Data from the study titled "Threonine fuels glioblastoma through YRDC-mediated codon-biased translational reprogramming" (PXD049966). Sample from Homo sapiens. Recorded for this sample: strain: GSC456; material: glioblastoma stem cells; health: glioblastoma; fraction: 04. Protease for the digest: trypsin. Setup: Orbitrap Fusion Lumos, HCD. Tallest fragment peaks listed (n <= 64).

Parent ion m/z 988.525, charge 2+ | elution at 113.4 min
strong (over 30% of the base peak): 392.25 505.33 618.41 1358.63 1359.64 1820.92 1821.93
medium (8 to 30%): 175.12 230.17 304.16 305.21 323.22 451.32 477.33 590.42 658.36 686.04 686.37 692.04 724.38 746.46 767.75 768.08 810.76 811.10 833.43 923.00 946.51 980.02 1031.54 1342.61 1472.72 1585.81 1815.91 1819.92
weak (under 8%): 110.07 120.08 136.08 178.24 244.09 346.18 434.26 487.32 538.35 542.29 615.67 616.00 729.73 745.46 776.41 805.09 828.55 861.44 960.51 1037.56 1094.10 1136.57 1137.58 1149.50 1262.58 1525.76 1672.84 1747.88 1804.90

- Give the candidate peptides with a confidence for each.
  [+304.2071]-SLIPLYQNFYEER
Confidence: confident

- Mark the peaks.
  618.41 is b3 | 505.33 is b2 | 1358.63 is y10 | 392.25 is b1 | 175.12 is y1 | 305.21 is cleaved tag | 590.42 is a3 | 304.16 is y2 | 477.33 is a2 | 828.55 is b5 | 487.32 is b2-H2O | 120.08 is immonium F | 136.08 is immonium Y

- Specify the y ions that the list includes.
  y1, y2 and y10.